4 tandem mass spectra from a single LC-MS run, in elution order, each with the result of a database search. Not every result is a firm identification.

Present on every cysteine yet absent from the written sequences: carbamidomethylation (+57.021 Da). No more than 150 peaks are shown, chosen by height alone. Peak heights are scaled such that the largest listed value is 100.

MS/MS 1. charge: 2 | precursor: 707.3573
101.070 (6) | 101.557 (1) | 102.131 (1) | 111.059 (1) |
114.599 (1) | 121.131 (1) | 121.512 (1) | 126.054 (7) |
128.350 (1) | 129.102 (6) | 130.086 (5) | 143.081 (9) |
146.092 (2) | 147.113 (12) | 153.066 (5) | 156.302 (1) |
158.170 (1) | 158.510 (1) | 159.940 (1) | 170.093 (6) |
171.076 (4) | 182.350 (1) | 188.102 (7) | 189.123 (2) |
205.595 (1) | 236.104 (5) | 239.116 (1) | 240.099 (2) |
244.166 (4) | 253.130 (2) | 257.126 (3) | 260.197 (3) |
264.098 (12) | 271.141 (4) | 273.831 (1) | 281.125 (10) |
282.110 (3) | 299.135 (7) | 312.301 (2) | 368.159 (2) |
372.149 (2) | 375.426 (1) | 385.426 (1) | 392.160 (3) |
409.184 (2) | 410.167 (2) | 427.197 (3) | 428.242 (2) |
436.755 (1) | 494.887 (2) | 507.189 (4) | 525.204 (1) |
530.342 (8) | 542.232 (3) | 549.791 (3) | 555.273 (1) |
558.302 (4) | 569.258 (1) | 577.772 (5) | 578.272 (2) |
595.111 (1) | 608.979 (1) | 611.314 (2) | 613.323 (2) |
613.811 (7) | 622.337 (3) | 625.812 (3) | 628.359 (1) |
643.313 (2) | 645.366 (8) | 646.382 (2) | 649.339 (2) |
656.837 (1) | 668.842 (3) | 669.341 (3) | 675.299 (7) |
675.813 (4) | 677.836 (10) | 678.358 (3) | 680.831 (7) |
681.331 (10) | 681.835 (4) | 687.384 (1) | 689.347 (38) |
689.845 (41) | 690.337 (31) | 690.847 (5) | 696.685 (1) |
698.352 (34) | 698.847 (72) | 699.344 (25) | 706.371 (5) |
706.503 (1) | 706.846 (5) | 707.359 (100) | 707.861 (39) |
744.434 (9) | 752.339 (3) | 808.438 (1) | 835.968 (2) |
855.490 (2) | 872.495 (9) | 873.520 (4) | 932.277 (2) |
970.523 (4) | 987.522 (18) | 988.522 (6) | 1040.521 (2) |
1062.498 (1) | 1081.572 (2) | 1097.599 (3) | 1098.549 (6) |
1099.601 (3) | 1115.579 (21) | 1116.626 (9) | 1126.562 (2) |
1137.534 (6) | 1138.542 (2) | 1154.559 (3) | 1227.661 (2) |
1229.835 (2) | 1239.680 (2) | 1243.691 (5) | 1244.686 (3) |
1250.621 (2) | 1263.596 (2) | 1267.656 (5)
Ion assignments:
101.070 Imm-Q
129.102 y1-18
130.086 y1-17
143.081 a1
147.113 y1
171.076 b1
257.126 int QQ
260.197 y2
271.141 a2
281.125 b2-18
282.110 b2-17
299.135 b2
372.149 int QQD
409.184 b3-18
410.167 b3-17
427.197 b3
428.242 y7-17^2+
436.755 y7^2+
530.342 y4
558.302 y9^2+
613.323 y10-18^2+
613.811 y10-17^2+
645.366 y5
698.352 prec-18^2+
698.847 prec-17^2+
699.344 prec-17^2+ iso1
707.359 prec^2+
707.861 prec^2+ iso1
744.434 y6
872.495 y7
987.522 y8
988.522 y8 iso1
1098.549 y9-17
1115.579 y9
ID: (+42.01)-QQQDQVDRNIK
Confidence in the match: firm
Monoisotopic mass: 1412.7008 Da | Bond coverage: 9 of 10 | From protein: Non-POU domain-containing octamer-binding protein (NONO, Q15233)

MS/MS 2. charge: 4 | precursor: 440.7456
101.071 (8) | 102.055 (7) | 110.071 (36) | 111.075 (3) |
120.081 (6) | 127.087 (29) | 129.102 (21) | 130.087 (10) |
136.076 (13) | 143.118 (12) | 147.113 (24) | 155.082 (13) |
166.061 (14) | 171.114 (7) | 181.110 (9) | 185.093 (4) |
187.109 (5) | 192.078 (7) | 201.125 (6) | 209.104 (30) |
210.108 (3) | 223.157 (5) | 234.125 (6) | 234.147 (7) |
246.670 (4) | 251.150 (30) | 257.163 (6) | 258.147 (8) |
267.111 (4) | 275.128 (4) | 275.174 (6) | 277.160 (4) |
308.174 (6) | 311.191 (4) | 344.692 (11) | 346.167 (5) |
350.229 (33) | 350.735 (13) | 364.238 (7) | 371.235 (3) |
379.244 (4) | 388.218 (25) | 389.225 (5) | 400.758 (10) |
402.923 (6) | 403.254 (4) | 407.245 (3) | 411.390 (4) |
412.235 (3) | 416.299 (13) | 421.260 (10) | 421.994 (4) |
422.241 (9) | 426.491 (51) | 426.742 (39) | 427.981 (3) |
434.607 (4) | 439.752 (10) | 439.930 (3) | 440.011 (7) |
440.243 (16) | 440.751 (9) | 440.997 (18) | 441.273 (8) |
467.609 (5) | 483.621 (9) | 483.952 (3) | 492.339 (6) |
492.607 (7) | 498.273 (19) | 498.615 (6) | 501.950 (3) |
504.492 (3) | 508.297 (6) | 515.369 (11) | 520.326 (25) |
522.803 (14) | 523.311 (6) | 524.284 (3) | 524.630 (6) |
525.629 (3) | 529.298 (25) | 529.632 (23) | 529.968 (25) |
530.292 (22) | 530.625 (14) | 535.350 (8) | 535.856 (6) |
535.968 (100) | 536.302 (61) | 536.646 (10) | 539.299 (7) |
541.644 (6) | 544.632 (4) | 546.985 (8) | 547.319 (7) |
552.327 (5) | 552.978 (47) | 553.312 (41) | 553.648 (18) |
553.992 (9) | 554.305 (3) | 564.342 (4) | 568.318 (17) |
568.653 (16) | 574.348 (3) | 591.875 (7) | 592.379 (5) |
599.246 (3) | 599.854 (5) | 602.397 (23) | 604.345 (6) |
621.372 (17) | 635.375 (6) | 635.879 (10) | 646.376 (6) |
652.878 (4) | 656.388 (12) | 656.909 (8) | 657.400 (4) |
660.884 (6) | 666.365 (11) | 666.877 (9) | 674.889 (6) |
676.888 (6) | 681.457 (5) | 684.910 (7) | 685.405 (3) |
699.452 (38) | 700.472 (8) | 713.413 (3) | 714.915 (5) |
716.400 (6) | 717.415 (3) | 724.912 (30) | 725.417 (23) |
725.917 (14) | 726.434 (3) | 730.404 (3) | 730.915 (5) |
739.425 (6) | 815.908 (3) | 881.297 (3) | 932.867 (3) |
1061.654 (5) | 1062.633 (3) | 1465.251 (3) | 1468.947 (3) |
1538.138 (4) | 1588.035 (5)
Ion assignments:
101.071 Imm-Q
102.055 Imm-E
110.071 Imm-H
111.075 Imm-H iso1
127.087 a2
129.102 y1-18
130.087 y1-17
136.076 Imm-Y
147.113 y1
155.082 b2
257.163 y2-18
258.147 y2-17
275.174 y2
277.160 b5^2+
311.191 y5-17^2+
407.245 b4-17
412.235 y3
426.491 y13^4+
426.742 y13^4+ iso1
498.273 y11^3+
522.803 y8^2+
535.968 y12^3+
536.302 y12^3+ iso1
568.318 y13^3+
568.653 y13^3+ iso1
621.372 y5-17
666.365 b11-17^2+
ID: GPLREYYSRLIHQK
Confidence in the match: firm
Monoisotopic mass: 1758.9529 Da | Bond coverage: 8 of 13

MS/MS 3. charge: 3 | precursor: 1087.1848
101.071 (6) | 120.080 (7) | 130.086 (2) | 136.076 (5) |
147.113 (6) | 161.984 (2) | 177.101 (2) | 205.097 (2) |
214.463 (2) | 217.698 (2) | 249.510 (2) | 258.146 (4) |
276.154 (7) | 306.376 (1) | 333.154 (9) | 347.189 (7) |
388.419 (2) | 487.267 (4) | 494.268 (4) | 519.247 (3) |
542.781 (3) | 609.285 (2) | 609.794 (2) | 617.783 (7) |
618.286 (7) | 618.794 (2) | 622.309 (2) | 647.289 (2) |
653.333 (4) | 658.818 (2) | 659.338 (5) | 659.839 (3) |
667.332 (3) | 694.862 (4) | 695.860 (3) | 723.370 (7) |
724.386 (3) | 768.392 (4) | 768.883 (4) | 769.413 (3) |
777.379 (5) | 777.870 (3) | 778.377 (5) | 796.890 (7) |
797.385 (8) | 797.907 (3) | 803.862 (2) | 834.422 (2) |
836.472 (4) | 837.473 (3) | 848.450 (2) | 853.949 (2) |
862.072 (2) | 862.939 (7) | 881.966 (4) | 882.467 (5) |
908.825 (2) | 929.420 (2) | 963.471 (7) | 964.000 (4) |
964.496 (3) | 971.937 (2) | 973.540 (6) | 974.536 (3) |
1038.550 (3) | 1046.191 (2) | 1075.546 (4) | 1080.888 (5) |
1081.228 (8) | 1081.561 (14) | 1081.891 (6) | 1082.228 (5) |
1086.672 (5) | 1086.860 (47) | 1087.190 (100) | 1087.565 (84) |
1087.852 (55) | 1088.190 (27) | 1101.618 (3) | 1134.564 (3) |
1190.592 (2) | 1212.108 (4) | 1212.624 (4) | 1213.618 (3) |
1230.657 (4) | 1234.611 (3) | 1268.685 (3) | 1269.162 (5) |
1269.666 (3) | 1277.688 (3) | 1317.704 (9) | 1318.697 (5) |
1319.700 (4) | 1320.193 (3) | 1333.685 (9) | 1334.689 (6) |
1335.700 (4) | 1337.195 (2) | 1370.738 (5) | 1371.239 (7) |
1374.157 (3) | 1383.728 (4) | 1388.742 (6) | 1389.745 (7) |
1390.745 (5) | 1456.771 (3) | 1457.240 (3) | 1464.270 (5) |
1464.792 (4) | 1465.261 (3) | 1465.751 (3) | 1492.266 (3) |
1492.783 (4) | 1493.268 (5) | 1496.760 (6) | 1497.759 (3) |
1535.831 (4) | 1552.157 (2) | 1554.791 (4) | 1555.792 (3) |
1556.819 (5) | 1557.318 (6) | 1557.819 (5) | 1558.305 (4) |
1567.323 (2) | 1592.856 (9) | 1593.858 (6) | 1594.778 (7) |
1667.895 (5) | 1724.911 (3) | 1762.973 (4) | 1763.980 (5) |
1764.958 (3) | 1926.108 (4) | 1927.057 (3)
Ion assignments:
101.071 Imm-Q
120.080 Imm-F
130.086 y1-17
136.076 Imm-Y
147.113 y1
177.101 a2
205.097 b2
258.146 y2-18
276.154 y2
333.154 b3
347.189 y3
487.267 y8^2+
494.268 y4
542.781 y9-17^2+
618.286 b11^2+
618.794 b11^2+ iso1
622.309 y5
658.818 b12-18^2+
659.338 y11^2+
659.839 y11^2+ iso1
723.370 y6
768.392 y13^2+
796.890 y14^2+
797.385 y14^2+ iso1
963.471 y17^2+
1087.190 prec^3+
1234.611 y22^2+
ID: FGQWADSRAN(+0.98)TVYGLGFASEQHLTQFAEK
Confidence in the match: tentative
Runners-up: FGQWADSRANTVYGLGFASEQ(+0.98)HLTQFAEK [speculative]; FGQWADSRANTVYGLGFASEQHLTQFAEK with an M+1 precursor [speculative]
From protein: Homer protein homolog 3 (HOMER3, Q9NSC5)

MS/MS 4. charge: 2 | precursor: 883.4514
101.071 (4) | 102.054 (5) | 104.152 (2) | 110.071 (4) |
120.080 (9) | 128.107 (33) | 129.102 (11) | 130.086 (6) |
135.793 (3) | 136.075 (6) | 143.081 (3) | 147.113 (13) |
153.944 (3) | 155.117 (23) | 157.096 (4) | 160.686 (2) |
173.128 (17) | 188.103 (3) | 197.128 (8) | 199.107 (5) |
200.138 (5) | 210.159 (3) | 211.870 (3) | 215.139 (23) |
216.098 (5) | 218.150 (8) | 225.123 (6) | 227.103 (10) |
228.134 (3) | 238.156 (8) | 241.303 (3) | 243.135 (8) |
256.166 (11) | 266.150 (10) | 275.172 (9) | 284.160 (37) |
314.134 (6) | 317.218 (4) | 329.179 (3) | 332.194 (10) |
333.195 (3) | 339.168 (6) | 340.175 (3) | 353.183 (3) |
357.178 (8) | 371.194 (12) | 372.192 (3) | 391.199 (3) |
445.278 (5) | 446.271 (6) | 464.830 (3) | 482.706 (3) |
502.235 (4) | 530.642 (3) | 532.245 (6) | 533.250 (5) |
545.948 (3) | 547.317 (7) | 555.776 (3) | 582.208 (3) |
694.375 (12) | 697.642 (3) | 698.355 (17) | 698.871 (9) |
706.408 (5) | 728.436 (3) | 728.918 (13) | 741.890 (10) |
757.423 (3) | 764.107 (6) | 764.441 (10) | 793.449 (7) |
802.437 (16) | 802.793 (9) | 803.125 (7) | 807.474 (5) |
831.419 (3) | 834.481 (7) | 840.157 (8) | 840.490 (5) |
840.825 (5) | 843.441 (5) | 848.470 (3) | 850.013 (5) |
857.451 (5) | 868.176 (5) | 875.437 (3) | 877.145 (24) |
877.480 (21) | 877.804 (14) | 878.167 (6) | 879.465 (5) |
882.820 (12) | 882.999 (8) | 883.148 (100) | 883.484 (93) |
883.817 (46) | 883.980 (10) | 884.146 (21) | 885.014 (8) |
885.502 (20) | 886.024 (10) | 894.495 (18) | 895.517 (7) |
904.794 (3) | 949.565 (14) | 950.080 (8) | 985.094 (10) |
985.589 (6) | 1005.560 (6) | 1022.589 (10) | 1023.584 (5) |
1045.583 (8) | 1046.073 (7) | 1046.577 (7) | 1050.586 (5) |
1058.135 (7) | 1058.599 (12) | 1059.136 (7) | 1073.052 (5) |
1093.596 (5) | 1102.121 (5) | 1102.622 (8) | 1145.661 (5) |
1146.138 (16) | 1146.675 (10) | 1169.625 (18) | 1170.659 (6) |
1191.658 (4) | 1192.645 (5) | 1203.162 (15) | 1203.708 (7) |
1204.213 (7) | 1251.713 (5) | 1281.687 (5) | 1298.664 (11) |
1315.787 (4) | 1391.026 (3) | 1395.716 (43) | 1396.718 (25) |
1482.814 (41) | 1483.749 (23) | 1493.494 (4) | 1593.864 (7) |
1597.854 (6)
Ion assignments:
101.071 Imm-Q
102.054 Imm-E
120.080 Imm-F
128.107 a1
129.102 y1-18
130.086 y1-17
147.113 y1
256.166 a2
266.150 b2-18
284.160 b2
314.134 int SPE
317.218 y3
353.183 b3-18
371.194 b3
547.317 y5
694.375 y6
698.355 y12^2+
741.890 y13^2+
807.474 y7
877.480 y8-17
894.495 y8
1169.625 y10
1298.664 y11
1395.716 y12
1396.718 y12 iso1
ID: (+42.01)-LQSPEFQSLFTEGLK
Confidence in the match: firm
Monoisotopic mass: 1764.8934 Da | Bond coverage: 10 of 14 | From protein: CCA tRNA nucleotidyltransferase 1, mitochondrial (TRNT1, Q96Q11)

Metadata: The sample was prepared from Homo sapiens. Digestion: trypsin. Fragmented by HCD.